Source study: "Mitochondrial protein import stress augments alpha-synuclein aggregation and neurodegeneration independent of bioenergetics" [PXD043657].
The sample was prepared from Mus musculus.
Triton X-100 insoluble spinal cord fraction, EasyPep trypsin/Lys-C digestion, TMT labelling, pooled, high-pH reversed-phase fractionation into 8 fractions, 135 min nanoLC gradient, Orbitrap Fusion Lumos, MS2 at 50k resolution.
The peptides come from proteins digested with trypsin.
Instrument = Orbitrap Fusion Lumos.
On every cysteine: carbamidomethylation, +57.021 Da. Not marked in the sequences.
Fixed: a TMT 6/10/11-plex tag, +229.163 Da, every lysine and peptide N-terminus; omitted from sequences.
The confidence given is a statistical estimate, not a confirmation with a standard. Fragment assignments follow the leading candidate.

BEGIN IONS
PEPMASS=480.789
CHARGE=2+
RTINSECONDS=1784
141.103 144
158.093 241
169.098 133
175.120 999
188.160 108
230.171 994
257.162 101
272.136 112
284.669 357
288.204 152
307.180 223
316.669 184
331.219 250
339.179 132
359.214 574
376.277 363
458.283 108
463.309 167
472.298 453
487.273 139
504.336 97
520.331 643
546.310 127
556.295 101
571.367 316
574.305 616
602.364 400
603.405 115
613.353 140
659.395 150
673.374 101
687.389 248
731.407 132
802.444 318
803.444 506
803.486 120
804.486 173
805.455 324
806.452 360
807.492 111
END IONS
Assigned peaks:
y1 +R 175.120
y6 602.364
b1 +E 359.214
b3 +AG 487.273
b4 +S 574.305
b5 +I 687.389
y1-NH3 158.093
y2-NH3 257.162
b4-H2O 556.295
a1 331.219
a4 546.310
a5 659.395
cleaved tag 230.171
Likeliest peptide: EAGSIVR, very high
Matched intensity: 45%
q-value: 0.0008
Residues the ladder does not order: A2-G3